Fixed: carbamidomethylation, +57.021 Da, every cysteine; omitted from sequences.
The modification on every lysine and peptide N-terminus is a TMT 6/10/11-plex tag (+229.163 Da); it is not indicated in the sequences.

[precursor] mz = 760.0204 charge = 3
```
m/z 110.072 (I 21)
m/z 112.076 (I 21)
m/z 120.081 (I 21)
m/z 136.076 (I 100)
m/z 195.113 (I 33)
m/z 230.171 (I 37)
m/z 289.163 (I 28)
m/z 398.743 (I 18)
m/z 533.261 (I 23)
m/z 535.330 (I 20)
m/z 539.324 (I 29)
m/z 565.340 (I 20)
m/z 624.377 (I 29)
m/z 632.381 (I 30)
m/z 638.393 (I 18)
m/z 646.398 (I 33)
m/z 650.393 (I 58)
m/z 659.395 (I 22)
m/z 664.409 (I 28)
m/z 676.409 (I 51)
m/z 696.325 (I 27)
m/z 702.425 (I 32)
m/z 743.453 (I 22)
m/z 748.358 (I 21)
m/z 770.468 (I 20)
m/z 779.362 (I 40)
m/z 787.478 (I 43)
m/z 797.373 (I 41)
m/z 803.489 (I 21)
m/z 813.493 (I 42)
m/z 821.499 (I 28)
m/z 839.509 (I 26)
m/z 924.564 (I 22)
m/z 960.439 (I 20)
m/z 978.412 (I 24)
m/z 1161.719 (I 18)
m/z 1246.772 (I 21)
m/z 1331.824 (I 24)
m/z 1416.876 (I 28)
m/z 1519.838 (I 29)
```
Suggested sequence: DMGYTYLNIDDCWIGGR
Reliability: 0.90
Elemental formula: C97[13C]4H149N24[15N]O31S2
Monoisotopic mass: 2277.0397 Da
Intensity explained: 30%
Bond coverage: 7 of 16
Organism: Homo sapiens
Observed mass: 2277.039 Da
Assigned peaks: 289.163 [y3], 748.358 [y6], 978.412 [y8], 533.261 [b3], 696.325 [b4], 797.373 [b5], 960.439 [b6], 779.362 [b5-H2O], 136.076 [Y immonium], 230.171 [tag ion]

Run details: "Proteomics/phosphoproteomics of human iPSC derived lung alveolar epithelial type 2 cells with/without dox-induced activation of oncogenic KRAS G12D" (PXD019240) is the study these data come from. The sample was obtained from Homo sapiens. Recorded for this sample: strain: iPSC line with NKX2-1 GFP and SFTPC tdTomato reporters; material: iPSC-derived alveolar epithelial type 2 cells; genotype: doxycycline-inducible KRAS G12D in AAVS1; extract: whole proteome; tmt mix: doxycycline vs vehicle. The protein sample was treated with trypsin for digestion. The measurements were made on Q Exactive HF-X. The peak lists were processed by MaxQuant, which moves fragments of known charge to their 1+ m/z.